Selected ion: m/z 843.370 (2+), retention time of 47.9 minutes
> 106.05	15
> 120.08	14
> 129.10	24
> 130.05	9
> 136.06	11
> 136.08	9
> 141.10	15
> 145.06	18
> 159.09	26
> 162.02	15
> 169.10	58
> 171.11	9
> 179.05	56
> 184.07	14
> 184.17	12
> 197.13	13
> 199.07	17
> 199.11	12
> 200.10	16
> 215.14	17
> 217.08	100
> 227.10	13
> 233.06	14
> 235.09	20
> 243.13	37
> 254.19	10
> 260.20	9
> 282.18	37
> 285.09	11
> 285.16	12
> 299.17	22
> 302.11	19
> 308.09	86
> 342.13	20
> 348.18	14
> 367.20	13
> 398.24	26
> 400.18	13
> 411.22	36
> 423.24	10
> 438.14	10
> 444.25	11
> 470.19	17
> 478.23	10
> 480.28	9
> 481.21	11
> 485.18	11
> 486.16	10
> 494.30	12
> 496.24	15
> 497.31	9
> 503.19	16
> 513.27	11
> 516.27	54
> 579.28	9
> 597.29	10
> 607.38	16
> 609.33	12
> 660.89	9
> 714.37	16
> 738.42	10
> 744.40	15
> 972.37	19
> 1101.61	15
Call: WDSNPEDQPTPAIES
Certainty: 0.99
Competing matches: -
Mods: none
Formula: C72H104N18O29
Monoisotopic mass: 1684.7217 Da
Bonds covered: 7 of 14
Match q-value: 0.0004
Source protein: Apolipoprotein C-III (Apoc3, P33622)
Protein positions: 85-99
Peak assignments: 106.05 y1, 235.09 y2, 348.18 y3, 516.27 y5, 714.37 y7, 302.11 b2, 503.19 b4, 972.37 b8, 217.08 y2-H2O, 485.18 b4-H2O, 486.16 b4-NH3, 282.18 internal PAI, 342.13 internal PED, 367.20 internal PTPA, 411.22 internal PAIE, 470.19 internal PEDQ, 480.28 internal PTPAI, 609.33 internal PTPAIE, 159.09 imm. W

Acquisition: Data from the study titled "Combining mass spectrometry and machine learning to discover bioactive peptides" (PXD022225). Origin (species): Mus musculus. The peptides under study were measured in the absence of a protease digestion step. The fragmentation method was HCD.